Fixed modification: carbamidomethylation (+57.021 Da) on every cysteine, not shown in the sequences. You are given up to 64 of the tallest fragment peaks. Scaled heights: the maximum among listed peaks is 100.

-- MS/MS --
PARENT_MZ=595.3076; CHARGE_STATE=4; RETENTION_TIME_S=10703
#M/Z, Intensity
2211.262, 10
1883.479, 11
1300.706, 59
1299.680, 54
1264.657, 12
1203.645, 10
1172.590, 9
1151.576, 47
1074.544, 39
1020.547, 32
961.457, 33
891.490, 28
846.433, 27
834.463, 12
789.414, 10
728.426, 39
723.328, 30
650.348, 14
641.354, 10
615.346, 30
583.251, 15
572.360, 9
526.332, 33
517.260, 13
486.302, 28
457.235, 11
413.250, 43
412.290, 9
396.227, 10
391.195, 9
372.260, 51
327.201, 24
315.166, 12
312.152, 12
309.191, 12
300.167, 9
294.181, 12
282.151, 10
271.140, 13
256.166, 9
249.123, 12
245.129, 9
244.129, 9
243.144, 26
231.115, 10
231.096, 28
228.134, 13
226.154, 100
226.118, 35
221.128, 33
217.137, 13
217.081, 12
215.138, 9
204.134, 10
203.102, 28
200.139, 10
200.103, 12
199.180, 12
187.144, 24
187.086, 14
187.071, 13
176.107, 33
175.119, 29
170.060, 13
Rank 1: NKGIIWGEDTLMEYLENPKK
Confidence: high
Formula: C107H168N26O33S
Monoisotopic mass: 2377.1988 Da
From protein: Cytochrome c (CYCS, P99999)
Observed mass: 2377.201 Da
Fragment ions: 226.118 [b2-NH3+]; 243.144 [b2+]; 282.151 [b3-H2O+]; 300.167 [b3+]; 372.260 [y3+]; 396.227 [b4-NH3+]; 412.290 [internal-KGII]; 413.250 [b4+]; 486.302 [y4+]; 526.332 [b5+]; 615.346 [y5+]; 728.426 [y6+]; 891.490 [y7+]; 1020.547 [y8+]; 1151.576 [y9+]; 1264.657 [y10+]

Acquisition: The specimen is from Homo sapiens. Recorded for this sample: material: colon mucosa biopsy; clinical group: rheumatoid arthritis, gastrointestinal healthy; method: label-free LC-MS/MS, Q Exactive Plus, positive DDA. Digestion: trypsin. Fragmentation mode: HCD.